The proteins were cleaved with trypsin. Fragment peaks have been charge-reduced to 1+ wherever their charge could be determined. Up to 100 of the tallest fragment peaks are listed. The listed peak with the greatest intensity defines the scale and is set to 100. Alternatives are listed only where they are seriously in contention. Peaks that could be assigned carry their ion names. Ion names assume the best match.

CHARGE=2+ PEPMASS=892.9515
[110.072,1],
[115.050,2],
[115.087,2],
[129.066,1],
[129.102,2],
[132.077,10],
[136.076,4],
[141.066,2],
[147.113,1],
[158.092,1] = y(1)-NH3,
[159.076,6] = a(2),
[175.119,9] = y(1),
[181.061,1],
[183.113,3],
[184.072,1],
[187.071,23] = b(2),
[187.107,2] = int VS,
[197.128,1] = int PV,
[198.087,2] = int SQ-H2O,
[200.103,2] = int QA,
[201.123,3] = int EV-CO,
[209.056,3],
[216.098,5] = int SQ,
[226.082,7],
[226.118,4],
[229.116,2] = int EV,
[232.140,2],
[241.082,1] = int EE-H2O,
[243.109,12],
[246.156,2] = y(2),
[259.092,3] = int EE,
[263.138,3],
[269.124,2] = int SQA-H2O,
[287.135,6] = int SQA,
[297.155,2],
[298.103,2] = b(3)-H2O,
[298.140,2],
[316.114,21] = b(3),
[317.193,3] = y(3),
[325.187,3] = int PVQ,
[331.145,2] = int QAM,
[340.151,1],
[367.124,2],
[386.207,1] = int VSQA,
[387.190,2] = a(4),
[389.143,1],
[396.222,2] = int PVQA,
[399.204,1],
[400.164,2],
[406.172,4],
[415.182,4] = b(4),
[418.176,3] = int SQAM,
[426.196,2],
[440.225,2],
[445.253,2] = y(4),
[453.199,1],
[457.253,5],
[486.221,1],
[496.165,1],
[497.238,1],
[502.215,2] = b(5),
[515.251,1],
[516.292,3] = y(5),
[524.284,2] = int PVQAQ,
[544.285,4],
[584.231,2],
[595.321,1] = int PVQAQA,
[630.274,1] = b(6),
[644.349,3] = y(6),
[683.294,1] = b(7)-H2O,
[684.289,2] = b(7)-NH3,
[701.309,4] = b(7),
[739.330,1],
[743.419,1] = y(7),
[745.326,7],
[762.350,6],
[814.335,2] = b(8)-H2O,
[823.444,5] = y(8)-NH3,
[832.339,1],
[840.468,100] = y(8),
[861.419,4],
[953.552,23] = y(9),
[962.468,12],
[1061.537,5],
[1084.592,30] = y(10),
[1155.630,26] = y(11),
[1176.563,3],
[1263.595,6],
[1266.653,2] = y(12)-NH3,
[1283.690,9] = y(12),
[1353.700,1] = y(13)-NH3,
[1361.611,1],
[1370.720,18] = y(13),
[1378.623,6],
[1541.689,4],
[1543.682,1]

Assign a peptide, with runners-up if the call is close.
GEEVSQAMIPVQAQAAR - 99%

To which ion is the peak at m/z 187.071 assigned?
The peak at m/z 187.071 belongs to b(2), i.e. the first 2 residues (GE), charge 1+.

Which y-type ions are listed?
y1, y2, y3, y4, y5, y6, y7, y8, y9, y10, y11, y12 and y13.

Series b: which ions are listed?
b2, b3, b4, b5, b6 and b7.